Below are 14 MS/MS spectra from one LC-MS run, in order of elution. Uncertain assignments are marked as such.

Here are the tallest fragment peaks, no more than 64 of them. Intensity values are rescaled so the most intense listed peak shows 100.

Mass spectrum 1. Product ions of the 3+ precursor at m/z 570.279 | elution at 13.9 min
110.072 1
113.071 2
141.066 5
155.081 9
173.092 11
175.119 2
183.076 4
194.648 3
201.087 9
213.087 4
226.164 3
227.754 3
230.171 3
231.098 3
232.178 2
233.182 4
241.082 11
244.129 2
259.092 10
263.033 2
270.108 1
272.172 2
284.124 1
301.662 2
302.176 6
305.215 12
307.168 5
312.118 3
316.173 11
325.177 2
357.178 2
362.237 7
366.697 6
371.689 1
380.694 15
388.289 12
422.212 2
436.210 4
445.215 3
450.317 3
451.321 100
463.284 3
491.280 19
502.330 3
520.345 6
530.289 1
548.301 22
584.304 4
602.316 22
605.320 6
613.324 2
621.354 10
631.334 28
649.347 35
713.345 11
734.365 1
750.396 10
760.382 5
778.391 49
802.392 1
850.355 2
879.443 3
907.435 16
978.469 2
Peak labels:
451.321: y1
778.391: b5
649.347: b4
631.334: b4-H2O
602.316: y2
548.301: b3
491.280: b2
907.435: b6
305.215: whole tag
173.092: int EA-CO
241.082: int EE-H2O
713.345: y3-H2O
621.354: a4
259.092: int EE
750.396: a5
201.087: int EA
362.237: b1
760.382: b5-H2O
584.304: y2-H2O
183.076: int EA-H2O
213.087: int TE-H2O
231.098: int TE
879.443: a6
226.164: y1++
463.284: a2
357.178: y3-H2O++
978.469: b7
301.662: y2++
802.392: y4
530.289: b3-H2O
ID: [TMTpro]-GEGTEEAEC[Trioxidation]K[TMTpro], highly likely
Modified residues: a TMTpro tag on the N-terminus, trioxidation on C9 and a TMTpro tag on K10
Intensity explained: 76%
Cleavages seen: 9 of 9
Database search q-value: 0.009
Taxon: Homo sapiens

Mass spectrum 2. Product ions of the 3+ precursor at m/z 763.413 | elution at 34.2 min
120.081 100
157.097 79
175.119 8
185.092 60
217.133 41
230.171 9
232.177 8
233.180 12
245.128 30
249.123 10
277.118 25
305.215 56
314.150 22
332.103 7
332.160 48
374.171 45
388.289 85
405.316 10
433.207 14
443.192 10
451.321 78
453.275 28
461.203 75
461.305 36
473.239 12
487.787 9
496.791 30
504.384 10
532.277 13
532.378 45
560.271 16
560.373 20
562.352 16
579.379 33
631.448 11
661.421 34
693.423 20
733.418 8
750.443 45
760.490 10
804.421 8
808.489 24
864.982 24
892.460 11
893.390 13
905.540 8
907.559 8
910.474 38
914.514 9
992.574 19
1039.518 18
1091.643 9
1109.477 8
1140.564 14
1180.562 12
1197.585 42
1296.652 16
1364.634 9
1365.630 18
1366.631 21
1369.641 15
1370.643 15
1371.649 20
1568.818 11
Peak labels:
120.081: imm. F
157.097: a2
451.321: y1
461.203: b4
185.092: b2
305.215: whole tag
332.160: b3
750.443: y4
532.378: int VK[TMTpro]
374.171: int PFE
1197.585: y8
217.133: int PF-CO
910.474: y5
661.421: int EVK[TMTpro]
579.379: y2
496.791: b6++
245.128: int PF
277.118: int FE
808.489: int FEVK[TMTpro]
864.982: y10++
314.150: b3-H2O
693.423: y3
992.574: b6
1039.518: y6
1296.652: y9
562.352: y2-NH3
560.271: b5
433.207: a4
1140.564: y7
532.277: a5
473.239: int PFEV
1180.562: y8-NH3
631.448: int VK[TMTpro]V
504.384: int VK[TMTpro]-CO
249.123: int FE-CO
760.490: int EVK[TMTpro]V
443.192: b4-H2O
1091.643: b7
914.514: y11++
487.787: b6-H2O++
733.418: y4-NH3
905.540: int PFEVK[TMTpro]
332.103: int C[Carbamidomethyl]GN
ID: SPFEVK[TMTpro]VGTEC[Carbamidomethyl]GNQK[TMTpro], almost certain
Modified residues: a TMTpro tag on K6, carbamidomethylation on C11 and a TMTpro tag on K15
Intensity explained: 77%
Cleavages seen: 13 of 14
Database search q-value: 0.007
Taxon: Homo sapiens

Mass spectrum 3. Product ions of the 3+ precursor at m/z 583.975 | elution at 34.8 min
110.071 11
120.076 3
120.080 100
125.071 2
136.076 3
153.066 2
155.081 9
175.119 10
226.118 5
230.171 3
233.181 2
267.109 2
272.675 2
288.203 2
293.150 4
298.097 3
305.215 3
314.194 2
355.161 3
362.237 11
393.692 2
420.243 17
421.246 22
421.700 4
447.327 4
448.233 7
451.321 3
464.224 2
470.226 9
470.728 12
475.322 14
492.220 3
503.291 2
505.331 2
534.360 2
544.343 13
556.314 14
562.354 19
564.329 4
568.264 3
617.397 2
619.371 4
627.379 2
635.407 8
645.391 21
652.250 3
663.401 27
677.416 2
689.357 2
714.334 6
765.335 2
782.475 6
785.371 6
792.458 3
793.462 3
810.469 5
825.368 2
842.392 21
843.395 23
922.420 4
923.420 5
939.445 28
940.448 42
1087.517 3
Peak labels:
120.080: imm. F
940.448: y8 13C
939.445: y8
663.401: b4
843.395: y7 13C
645.391: b4-H2O
842.392: y7
562.354: b3
475.322: b2
544.343: b3-H2O
470.728: y8++ 13C
362.237: b1
110.071: imm. H
175.119: y1
155.081: int PG
470.226: y8++
635.407: a4
448.233: y3
714.334: y5
782.475: a5
785.371: y6
226.118: int PGA
810.469: b5
923.420: y8-NH3 13C
421.700: y7++
922.420: y8-NH3
447.327: a2
293.150: y4++
355.161: int PGAE
305.215: whole tag
492.220: int PGAEH
652.250: int PGAEHC[Carbamidomethyl]
298.097: int HC[Carbamidomethyl]
793.462: b5-H2O 13C
568.264: y4-NH3
792.458: b5-H2O
288.203: y2
825.368: y7-NH3
534.360: a3
267.109: int EH
ID: [TMTpro]-GLSTFPGAEHC[Carbamidomethyl]LR picked at isotope +1, almost certain
Modified residues: a TMTpro tag on the N-terminus and carbamidomethylation on C11
Intensity explained: 82%
Cleavages seen: 12 of 12
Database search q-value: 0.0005

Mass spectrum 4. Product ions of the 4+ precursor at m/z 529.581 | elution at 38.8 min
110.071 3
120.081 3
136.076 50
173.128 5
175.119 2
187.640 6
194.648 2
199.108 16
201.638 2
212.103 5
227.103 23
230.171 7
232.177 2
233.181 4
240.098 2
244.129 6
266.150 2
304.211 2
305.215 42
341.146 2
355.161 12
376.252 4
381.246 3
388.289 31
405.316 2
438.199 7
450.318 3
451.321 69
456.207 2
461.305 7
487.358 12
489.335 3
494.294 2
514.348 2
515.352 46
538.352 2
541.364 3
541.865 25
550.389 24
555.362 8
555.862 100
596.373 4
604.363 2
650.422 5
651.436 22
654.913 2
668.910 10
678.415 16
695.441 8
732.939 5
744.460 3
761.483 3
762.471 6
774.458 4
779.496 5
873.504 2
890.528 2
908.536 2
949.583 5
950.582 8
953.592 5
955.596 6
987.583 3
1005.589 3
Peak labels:
555.862: b4++
451.321: y1
136.076: imm. Y
515.352: b2
305.215: whole tag
550.389: y2
227.103: int PE
651.436: y3
678.415: b3
199.108: int PE-CO
355.161: int PEQ
487.358: a2
668.910: b6++
762.471: y4-NH3
779.496: y4
732.939: b7++
650.422: a3
596.373: int YK[TMTpro]
774.458: b8-H2O++
381.246: y4-H2O++
761.483: y4-H2O
1005.589: y6
987.583: y6-H2O
908.536: y5
494.294: y6-H2O++
456.207: int PEQT
890.528: y5-H2O
ID: [TMTpro]-PIYK[TMTpro]PEQTVK[TMTpro], almost certain
Modified residues: a TMTpro tag on the N-terminus, a TMTpro tag on K4 and a TMTpro tag on K10
Intensity explained: 72%
Cleavages seen: 8 of 9
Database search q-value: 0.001
Taxon: Bos taurus

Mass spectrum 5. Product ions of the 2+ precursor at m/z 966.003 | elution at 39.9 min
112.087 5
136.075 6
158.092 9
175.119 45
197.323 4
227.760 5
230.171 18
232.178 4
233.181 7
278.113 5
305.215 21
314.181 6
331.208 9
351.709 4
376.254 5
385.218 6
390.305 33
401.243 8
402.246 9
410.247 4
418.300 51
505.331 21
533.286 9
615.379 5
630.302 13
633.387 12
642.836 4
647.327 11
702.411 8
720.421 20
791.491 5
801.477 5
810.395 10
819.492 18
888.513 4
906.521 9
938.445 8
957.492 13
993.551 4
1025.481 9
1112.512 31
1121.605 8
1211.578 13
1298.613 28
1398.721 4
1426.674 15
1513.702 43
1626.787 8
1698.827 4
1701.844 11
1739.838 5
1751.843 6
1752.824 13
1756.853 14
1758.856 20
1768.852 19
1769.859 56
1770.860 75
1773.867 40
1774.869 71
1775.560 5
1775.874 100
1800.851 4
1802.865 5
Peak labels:
418.300: b1
175.119: y1
1513.702: y14
390.305: a1
1112.512: y10
1298.613: y12
505.331: b2
305.215: whole tag
720.421: b4
819.492: b5
1426.674: y13
1211.578: y11
957.492: prec-NH3++
630.302: y6-NH3
633.387: b3
647.327: y6
810.395: y7
1025.481: y9
402.246: y4
331.208: y3
533.286: y5
158.092: y1-NH3
906.521: b6
1121.605: b8
702.411: b4-H2O
938.445: y8
385.218: y4-NH3
136.075: imm. Y
314.181: y3-NH3
791.491: a5
112.087: imm. R-NH3
615.379: b3-H2O
278.113: int YN
801.477: b5-H2O
993.551: b7
1398.721: b10
888.513: b6-H2O
ID: [TMTpro]-LSQSVSSQYNMAGVR, almost certain
Modified residues: a TMTpro tag on the N-terminus
Intensity explained: 50%
Cleavages seen: 13 of 14
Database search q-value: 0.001
Taxon: Homo sapiens

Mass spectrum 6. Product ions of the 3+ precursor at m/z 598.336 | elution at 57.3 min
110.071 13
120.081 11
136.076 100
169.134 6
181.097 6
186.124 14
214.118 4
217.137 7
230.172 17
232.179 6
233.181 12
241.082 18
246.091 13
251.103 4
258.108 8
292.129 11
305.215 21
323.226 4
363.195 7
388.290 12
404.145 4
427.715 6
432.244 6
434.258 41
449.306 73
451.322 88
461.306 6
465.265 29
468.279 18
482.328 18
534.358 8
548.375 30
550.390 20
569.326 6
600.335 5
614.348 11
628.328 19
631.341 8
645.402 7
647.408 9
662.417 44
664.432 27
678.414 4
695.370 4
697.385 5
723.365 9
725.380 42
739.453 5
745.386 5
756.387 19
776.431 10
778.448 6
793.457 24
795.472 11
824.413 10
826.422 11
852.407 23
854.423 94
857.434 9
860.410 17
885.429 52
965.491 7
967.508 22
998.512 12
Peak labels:
136.076: imm. Y
854.423: b4
451.322: y1
725.380: b3
434.258: b1
967.508: b5
305.215: whole tag
569.326: a2
697.385: a3
ID: [TMTpro]-EYQELM[Oxidation]NIK[TMTpro] picked at isotope +1, almost certain
Modified residues: a TMTpro tag on the N-terminus, oxidation on M6 and a TMTpro tag on K9
Intensity explained: 35%
Cleavages seen: 5 of 8
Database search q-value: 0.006
Taxon: Homo sapiens

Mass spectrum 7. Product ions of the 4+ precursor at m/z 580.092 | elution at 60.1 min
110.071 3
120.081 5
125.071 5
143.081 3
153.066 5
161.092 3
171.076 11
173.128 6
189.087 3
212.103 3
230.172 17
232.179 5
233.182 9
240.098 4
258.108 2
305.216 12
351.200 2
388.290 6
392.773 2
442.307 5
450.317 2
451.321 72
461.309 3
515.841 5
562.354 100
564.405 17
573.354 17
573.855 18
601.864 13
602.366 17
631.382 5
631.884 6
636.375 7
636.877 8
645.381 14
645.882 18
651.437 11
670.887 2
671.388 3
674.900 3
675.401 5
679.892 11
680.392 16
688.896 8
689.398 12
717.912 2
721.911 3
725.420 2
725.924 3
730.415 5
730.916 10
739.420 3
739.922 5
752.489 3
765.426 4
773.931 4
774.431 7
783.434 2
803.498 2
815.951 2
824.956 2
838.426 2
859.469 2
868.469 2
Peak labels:
451.321: y1
573.855: b7++ 13C
645.882: b9++ 13C
602.366: b8++ 13C
573.354: b7++
564.405: y2
680.392: b10-H2O++ 13C
645.381: b9++
601.864: b8++
689.398: b10++ 13C
305.216: whole tag
679.892: b10-H2O++
171.076: int ST-H2O
651.437: y3
730.916: b11-H2O++ 13C
636.877: b9-H2O++ 13C
688.896: b10++
636.375: b9-H2O++
774.431: b12-NH3++
730.415: b11-H2O++
442.307: b5++
120.081: imm. F
739.922: b11++ 13C
515.841: b6++
773.931: b12-H2O++
161.092: int ST-CO
739.420: b11++
752.489: y4
189.087: int ST
824.956: b13-NH3++
868.469: b14-NH3++
392.773: b4++
ID: [TMTpro]-RPLIVFDGSSTSTSIK[TMTpro] picked at isotope +1, almost certain
Modified residues: a TMTpro tag on the N-terminus and a TMTpro tag on K16
Intensity explained: 61%
Cleavages seen: 12 of 15
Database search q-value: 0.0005
Taxon: Homo sapiens

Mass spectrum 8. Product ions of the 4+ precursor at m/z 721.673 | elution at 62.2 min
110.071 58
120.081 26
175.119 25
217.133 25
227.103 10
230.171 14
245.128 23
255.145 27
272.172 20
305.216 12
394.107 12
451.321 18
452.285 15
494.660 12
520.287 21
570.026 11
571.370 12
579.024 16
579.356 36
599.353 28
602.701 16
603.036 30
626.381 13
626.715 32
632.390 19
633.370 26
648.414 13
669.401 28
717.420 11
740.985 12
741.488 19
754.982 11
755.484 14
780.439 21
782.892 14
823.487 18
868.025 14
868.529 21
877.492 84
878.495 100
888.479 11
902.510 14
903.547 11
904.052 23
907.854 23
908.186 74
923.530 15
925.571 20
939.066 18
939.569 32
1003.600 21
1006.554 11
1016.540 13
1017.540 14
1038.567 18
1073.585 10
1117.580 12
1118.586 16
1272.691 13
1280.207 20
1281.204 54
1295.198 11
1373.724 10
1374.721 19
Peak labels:
878.495: y7 13C
877.492: y7
579.356: b11+++ 13C
939.569: b13++ 13C
626.715: b13+++ 13C
603.036: b12+++ 13C
255.145: y2-NH3
633.370: y5
120.081: imm. F
175.119: y1
904.052: b12++ 13C
520.287: y4
780.439: y6
868.529: b11++ 13C
272.172: y2
1374.721: y12 13C
939.066: b13++
602.701: b12+++
579.024: b11+++
868.025: b11++
755.484: b9++ 13C
648.414: b7-NH3++
626.381: b13+++
305.216: whole tag
571.370: b5-NH3++
903.547: b12++
754.982: b9++
1373.724: y12
ID: [TMTpro]-K[TMTpro]APPRPGPVPEAAQPFLFTPR picked at isotope +2, highly likely / [TMTpro]-K[TMTpro]APPRPGPVPEAAQ[Deamidated]PFLFTPR picked at isotope +1, less likely
A deamidated peptide is hard to tell from a heavier isotope of the unmodified one.
Modified residues: a TMTpro tag on the N-terminus and a TMTpro tag on K1
Intensity explained: 50%
Cleavages seen: 10 of 20
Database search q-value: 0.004
Taxon: Homo sapiens

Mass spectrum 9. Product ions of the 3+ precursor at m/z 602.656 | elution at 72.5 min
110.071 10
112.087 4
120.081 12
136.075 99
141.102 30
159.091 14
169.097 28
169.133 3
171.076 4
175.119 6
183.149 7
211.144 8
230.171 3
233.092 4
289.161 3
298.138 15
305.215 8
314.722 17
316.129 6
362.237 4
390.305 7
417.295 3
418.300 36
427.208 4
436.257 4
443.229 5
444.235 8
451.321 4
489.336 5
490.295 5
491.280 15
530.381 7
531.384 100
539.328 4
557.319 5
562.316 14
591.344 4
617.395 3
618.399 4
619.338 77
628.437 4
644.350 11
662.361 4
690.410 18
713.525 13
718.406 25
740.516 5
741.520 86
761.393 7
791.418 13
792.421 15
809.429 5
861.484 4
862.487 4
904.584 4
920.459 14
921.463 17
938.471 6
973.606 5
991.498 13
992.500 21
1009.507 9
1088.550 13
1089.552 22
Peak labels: none made
ID: unidentified

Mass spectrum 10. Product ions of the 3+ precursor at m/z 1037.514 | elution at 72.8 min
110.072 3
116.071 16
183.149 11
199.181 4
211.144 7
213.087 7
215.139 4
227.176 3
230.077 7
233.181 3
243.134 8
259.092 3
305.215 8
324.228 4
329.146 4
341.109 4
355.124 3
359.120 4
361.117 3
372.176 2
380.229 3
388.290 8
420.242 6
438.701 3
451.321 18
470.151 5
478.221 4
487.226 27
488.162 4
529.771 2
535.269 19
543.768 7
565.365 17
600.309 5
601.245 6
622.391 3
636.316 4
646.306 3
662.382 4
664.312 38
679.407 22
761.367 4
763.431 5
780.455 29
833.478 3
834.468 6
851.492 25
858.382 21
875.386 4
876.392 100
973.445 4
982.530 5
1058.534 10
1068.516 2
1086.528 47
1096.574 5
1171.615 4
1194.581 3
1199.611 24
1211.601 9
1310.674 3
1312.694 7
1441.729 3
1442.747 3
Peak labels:
876.392: b5
1086.528: b7
664.312: b3
780.455: y4
851.492: y5
1199.611: b8
679.407: y3
858.382: b5-H2O
535.269: b2
451.321: y1
565.365: y2
183.149: int PL-CO
1058.534: a7
1211.601: y8
305.215: whole tag
243.134: int LE
230.077: int ND
1312.694: b9
213.087: int PD
211.144: int PL
420.242: b1
834.468: y5-NH3
982.530: y6
1096.574: y7
763.431: y4-NH3
662.382: y3-NH3
973.445: b6
329.146: int NDV
324.228: int PLI
636.316: a3
215.139: int LE-CO
341.109: int END-H2O
199.181: int LI-CO
761.367: b4
1171.615: a8
488.162: int EEND
359.120: int END
1194.581: y8-NH3
227.176: int LI
1441.729: b10
833.478: y5-H2O
259.092: int EE
361.117: int DNM
1310.674: y9
646.306: b3-H2O
1068.516: b7-H2O
372.176: int LEE
ID: [TMTpro]-DDEPDPLILEENDVDNMATNNK[TMTpro] picked at isotope +1, almost certain
Modified residues: a TMTpro tag on the N-terminus and a TMTpro tag on K22
Intensity explained: 84%
Cleavages seen: 19 of 21
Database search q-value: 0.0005
Taxon: Homo sapiens

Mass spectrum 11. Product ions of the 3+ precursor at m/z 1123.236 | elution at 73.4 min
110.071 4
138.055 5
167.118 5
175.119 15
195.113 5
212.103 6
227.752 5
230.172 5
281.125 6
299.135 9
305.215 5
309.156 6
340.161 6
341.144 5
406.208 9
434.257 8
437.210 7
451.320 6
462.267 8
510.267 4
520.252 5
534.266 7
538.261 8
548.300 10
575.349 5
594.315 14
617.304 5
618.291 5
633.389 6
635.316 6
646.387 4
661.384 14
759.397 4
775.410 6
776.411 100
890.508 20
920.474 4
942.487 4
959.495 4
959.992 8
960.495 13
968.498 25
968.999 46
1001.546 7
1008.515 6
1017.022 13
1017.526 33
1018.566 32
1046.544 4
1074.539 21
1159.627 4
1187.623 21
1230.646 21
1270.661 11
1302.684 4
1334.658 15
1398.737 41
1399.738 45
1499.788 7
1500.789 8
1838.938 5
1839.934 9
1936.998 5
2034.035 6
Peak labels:
776.411: b4
968.999: y18++
1399.738: y13 13C
1398.737: y13
1017.526: y19++
1018.566: y9
1074.539: b7
1230.646: y11
1187.623: b8
890.508: y8
175.119: y1
1334.658: b9
661.384: b3
960.495: b6
1270.661: b9-CH4SO
548.300: b2
299.135: int PSN
1839.934: y17
959.992: y18-H2O++
434.257: b1
1500.789: y14 13C
462.267: y4
1499.788: y14
1001.546: y9-NH3
281.125: int PSN-H2O
1008.515: y19-H2O++
633.389: a3
2034.035: y19
195.113: int PP
167.118: int PP-CO
575.349: y5
341.144: int PN[Deamidated]Q
305.215: whole tag
942.487: b6-H2O
1046.544: a7
1159.627: a8
646.387: y6
920.474: y17++
ID: [TMTpro]-ENLDPSNLM[Oxidation]PPPN[Deamidated]QTPAPDQPFALSTVR, about even / [TMTpro]-ENLDPSNLM[Oxidation]PPPNQTPAPDQPFALSTVR picked at isotope +1, less likely / [TMTpro]-ENLDPSNLM[Oxidation]PPPNQ[Deamidated]TPAPDQPFALSTVR, less likely
Taxon: Homo sapiens

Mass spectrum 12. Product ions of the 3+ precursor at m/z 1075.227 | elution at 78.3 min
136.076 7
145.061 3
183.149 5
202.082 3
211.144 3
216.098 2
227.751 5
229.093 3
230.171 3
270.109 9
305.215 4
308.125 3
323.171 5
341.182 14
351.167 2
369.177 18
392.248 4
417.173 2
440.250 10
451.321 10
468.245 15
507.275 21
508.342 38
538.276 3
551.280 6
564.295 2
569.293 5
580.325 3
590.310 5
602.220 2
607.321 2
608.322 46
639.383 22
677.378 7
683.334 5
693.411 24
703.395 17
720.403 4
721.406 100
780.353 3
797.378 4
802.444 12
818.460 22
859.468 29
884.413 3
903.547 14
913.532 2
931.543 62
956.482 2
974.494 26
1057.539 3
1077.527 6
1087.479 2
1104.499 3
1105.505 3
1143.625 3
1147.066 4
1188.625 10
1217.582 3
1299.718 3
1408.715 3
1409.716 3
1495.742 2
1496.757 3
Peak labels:
721.406: b4
931.543: b6
608.322: b3
508.342: y2
859.468: y5
974.494: y6
693.411: a4
639.383: y3
818.460: b5
507.275: b2
703.395: b4-H2O
903.547: a6
802.444: y4
451.321: y1
1188.625: y8
136.076: imm. Y
590.310: b3-H2O
183.149: int IP-CO
392.248: b1
305.215: whole tag
580.325: a3
1057.539: y7-H2O
538.276: y7++
1409.716: y10 13C
145.061: int SG
1408.715: y10
202.082: int NS
229.093: int NN
1496.757: y11 13C
308.125: int SGY
211.144: int IP
1495.742: y11
913.532: b6-H2O
417.173: int TNNS
216.098: int TN
ID: [TMTpro]-SDTIPIPNGVVTNNSGYITN[Deamidated]GYMGK[TMTpro] picked at isotope +2, highly likely
Modified residues: a TMTpro tag on the N-terminus, deamidation on N20 and a TMTpro tag on K25
Intensity explained: 77%
Cleavages seen: 16 of 24
Taxon: Homo sapiens

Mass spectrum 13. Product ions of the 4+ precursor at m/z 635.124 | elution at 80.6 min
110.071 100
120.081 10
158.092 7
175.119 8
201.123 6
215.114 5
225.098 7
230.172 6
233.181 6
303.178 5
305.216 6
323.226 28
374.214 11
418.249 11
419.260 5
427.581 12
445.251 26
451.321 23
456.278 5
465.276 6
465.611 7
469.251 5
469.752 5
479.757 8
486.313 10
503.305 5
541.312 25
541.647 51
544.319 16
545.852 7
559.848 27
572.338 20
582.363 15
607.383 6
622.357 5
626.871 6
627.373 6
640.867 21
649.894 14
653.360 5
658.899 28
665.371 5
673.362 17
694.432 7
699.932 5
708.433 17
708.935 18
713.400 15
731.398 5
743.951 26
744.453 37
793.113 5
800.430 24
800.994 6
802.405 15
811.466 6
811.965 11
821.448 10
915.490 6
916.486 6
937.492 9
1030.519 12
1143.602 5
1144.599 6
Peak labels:
110.071: imm. H
744.453: b8++ 13C
658.899: b6++
559.848: b4++
743.951: b8++
800.430: y4
451.321: y1
708.935: b7++ 13C
708.433: b7++
582.363: y2
713.400: y3
649.894: b6-H2O++
486.313: b3++
120.081: imm. F
937.492: y5
305.216: whole tag
469.752: y5++ 13C
469.251: y5++
ID: [TMTpro]-K[TMTpro]FSFPTVALHSMMK[TMTpro] picked at isotope +1, almost certain
Modified residues: a TMTpro tag on the N-terminus, a TMTpro tag on K1 and a TMTpro tag on K14
Intensity explained: 45%
Cleavages seen: 10 of 13
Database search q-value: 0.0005
Taxon: Homo sapiens

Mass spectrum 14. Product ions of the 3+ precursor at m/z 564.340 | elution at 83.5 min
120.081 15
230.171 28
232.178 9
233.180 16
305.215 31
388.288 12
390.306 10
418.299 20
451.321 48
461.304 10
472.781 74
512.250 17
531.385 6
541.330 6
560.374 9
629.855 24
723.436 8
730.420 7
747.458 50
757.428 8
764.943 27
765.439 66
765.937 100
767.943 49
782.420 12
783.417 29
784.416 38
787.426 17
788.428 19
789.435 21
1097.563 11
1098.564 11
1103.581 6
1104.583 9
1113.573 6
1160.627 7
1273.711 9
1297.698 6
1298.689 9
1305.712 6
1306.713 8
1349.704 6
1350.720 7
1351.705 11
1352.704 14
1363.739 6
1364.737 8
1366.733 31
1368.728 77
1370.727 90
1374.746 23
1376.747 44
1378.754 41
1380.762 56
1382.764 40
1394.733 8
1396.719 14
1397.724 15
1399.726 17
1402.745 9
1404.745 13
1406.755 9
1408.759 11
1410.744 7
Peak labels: none made
ID: unassigned

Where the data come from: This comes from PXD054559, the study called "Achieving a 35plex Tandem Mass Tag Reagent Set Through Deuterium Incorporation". The biological material was derived from Homo sapiens. The study extends TMTpro isobaric tagging to a 35-plex set by adding deuterium-containing reporter variants, normalising non-deuterated and deuterated channels as separate sub-plexes joined by a bridge channel. The approach was applied to compare protein expression between human cell lines and to a cysteine chemoproteomics experiment for compounds binding Pin1 cysteine-113. The sample: material: cells. Protein digestion was performed with trypsin. Acquired with HCD fragmentation.